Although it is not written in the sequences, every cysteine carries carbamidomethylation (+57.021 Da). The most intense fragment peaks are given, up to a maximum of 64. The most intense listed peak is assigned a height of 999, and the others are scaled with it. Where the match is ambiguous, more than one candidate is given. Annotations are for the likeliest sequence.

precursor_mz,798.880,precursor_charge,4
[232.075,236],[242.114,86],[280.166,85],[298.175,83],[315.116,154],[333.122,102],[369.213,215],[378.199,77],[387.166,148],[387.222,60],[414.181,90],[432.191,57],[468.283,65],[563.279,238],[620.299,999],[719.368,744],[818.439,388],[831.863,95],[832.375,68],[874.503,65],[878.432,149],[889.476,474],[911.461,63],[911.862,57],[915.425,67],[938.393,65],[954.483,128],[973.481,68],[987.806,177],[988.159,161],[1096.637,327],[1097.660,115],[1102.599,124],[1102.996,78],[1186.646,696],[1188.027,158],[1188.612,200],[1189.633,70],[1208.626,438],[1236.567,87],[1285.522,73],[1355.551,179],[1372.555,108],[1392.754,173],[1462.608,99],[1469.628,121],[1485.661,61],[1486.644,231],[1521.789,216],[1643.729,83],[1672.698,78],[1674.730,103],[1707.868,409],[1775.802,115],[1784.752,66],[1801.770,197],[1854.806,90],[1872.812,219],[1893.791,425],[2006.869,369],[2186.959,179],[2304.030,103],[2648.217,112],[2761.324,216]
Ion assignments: 378.199 -> y4, 563.279 -> y6, 620.299 -> y7, 719.368 -> y8, 818.439 -> y9, 889.476 -> y10, 1186.646 -> y13, 1521.789 -> y16, 1707.868 -> y17, 954.483 -> y19++, 2648.217 -> y27, 2761.324 -> y28, 987.806 -> y30+++, 232.075 -> b2, 333.122 -> b3, 432.191 -> b4, 1285.522 -> b13, 1372.555 -> b14, 1485.661 -> b15, 911.862 -> b17++, 1893.791 -> b18, 2006.869 -> b19, 1102.996 -> b21++, 2304.030 -> b22, 1188.027 -> b23++, 315.116 -> b3-H2O, 414.181 -> b4-H2O, 938.393 -> b18-H2O++, 2186.959 -> b21-H2O, 280.166 -> internal PTV-H2O, 298.175 -> internal PTV, 369.213 -> internal PTVA, 468.283 -> internal PTVAV
Interpretation: ACTVLGDHGGEGMSLWEALPTVAVVGGQSSGK and a sodium ion in place of a proton (+21.982 Da), position not fixed by the fragments
P(correct): 90%
Runners-up: none
Protein match: Phragmoplastin DRP1C (DRP1C, Q8LF21) | Measured neutral mass: 3191.491 Da

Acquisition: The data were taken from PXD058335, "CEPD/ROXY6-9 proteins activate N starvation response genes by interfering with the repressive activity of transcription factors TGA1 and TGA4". The sample material stems from Arabidopsis thaliana. Experimental condition: strain: Col-0; material: root; treatment: biotin 150 µM, 1 h; extract: streptavidin pull-down of biotinylated proteins. Digest: trypsin. Analysis was carried out on Q Exactive HF. Note that fragments of known charge are reported as if singly charged.